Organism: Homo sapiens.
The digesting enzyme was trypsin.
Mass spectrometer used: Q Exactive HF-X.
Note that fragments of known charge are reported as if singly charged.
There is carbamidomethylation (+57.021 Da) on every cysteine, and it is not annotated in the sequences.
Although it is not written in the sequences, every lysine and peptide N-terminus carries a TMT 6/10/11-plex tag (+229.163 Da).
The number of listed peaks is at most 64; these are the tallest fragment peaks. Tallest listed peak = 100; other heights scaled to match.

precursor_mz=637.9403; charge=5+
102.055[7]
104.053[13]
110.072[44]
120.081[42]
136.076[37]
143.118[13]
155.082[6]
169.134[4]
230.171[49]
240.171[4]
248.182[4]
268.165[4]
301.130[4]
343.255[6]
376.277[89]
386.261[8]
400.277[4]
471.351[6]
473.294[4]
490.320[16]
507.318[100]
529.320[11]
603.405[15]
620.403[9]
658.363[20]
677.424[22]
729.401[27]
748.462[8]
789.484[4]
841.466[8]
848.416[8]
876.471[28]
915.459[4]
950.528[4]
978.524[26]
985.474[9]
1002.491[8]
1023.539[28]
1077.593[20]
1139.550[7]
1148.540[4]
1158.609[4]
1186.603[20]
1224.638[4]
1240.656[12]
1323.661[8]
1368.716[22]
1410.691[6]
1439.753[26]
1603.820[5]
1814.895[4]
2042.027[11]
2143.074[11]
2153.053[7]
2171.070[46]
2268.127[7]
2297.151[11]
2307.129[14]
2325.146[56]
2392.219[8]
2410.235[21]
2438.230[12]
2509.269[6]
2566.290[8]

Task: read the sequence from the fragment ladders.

A precursor at m/z 637.9403 with charge 5+ means a neutral mass of 3184.665 Da.

y ladder from the C-terminus, baseline water + proton = 19.018:
y1 376.277: +357.259 = K(+229.16)
y2 507.318: +131.041 = M
y3 620.403: +113.085 = L/I
y4 677.424: +57.021 = G
y5 748.462: +71.038 = A
Spacing between the final y ion and MH+: 2437.21 = an unread stretch

Start at 1.007 (a proton) and follow the b series from the N-terminus:
b1 343.255: +342.248 = L/I with the terminal +229.16
b2 400.277: +57.022 = G
b3 529.320: +129.043 = E
b4 658.363: +129.043 = E
b5 729.401: +71.038 = A
b6 876.471: +147.070 = F
b7 1023.539: +147.068 = F
b8 1186.603: +163.064 = Y
b9 1323.661: +137.058 = H
b10 1410.691: +87.030 = S
b ion 2042.027: +631.336 = an unread stretch
b ion 2171.070: +129.043 = E
b ion 2268.127: +97.057 = P
b ion 2325.146: +57.019 = G
b ion 2438.230: +113.084 = L/I
b ion 2509.269: +71.039 = A
b ion 2566.290: +57.021 = G
Remainder from the last b ion to MH+ minus water: 601.37 = an unread stretch

What the steps support is LGEEAFFYHS[gap 631.336]EPGLAGLMK; they leave the rest open. L stands for leucine or isoleucine, which have the same mass.

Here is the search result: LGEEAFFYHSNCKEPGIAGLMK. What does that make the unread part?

The gap of 631.336 is NC(+57.02)K(+229.16), calculated 631.331.
The whole peptide comes to 3184.666 Da, against 3184.665 measured.

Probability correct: 0.99
Assignments: 102.06: E immonium, 104.05: M immonium, 110.07: H immonium, 120.08: F immonium, 136.08: Y immonium, 155.08: int. PG, 230.17: whole tag, 268.17: int. PGI, 301.13: int. YH, 343.26: b1, 376.28: y1, 400.28: b2, 507.32: y2, 529.32: b3, 620.40: y3, 658.36: b4, 677.42: y4, 729.40: b5, 748.46: y5, 876.47: b6, 1023.54: b7, 1158.61: a8, 1186.60: b8, 1323.66: b9, 1410.69: b10, 2042.03: b13, 2143.07: a14, 2153.05: b14-H2O, 2171.07: b14, 2268.13: b15, 2297.15: a16, 2307.13: b16-H2O, 2325.15: b16, 2410.24: a17, 2438.23: b17, 2509.27: b18, 2566.29: b19